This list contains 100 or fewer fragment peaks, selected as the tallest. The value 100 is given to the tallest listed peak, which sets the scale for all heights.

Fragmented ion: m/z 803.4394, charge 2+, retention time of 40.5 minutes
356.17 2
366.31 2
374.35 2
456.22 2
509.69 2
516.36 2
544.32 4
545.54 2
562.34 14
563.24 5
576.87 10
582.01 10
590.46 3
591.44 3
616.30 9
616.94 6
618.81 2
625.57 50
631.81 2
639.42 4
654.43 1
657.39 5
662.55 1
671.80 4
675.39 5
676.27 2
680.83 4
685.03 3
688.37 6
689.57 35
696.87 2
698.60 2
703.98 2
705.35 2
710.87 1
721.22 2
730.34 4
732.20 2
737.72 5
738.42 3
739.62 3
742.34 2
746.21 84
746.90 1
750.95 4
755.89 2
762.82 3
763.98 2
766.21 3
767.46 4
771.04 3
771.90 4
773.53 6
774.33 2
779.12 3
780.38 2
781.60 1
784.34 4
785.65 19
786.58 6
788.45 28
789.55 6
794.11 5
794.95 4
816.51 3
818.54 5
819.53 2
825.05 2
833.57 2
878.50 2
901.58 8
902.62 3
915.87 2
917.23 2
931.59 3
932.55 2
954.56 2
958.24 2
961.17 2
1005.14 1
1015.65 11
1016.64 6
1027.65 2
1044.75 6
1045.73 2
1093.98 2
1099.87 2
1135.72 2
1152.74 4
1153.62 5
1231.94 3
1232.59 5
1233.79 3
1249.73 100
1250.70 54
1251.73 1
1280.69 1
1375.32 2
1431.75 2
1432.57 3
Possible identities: {"DIKPHNILISNEGR": "confident"}
PTMs: none; Error: +0.5 ppm; Neutral mass: 1604.864 Da
Matched peaks: y5 at 562.34, y6 at 675.39, y7 at 788.45, y8 at 901.58, y9 at 1015.65, y10 at 1152.74, y10++ at 576.87, y11 at 1249.73, y11++ at 625.57, y12++ at 689.57, y13++ at 746.21, b5 at 591.44, b7 at 818.54, b8 at 931.59, b9 at 1044.75, y5-H2O at 544.32, y6-H2O at 657.39, y11-H2O++ at 616.30, b6-NH3 at 688.37, y5 isotope at 563.24, y6 isotope at 676.27, y7 isotope at 789.55, b7 isotope at 819.53, y8 isotope at 902.62, b8 isotope at 932.55, y9 isotope at 1016.64, b9 isotope at 1045.73, y11 isotope at 1250.70

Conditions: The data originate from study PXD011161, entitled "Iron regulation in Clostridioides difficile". The sample was taken from Clostridioides difficile 050-P50-2011. Conditions of this sample: material: cells (cytoplasmic proteome); genotype: wild type; treatment: low iron; dose: 0.2 µM iron; time: exponential growth phase; medium: Clostridium difficile minimal medium (CDMM). The proteins had been digested by trypsin. Mass spectrometer: LTQ Orbitrap Elite. Fragmentation method: CID. The fragment scans are low resolution (about ±0.5 m/z).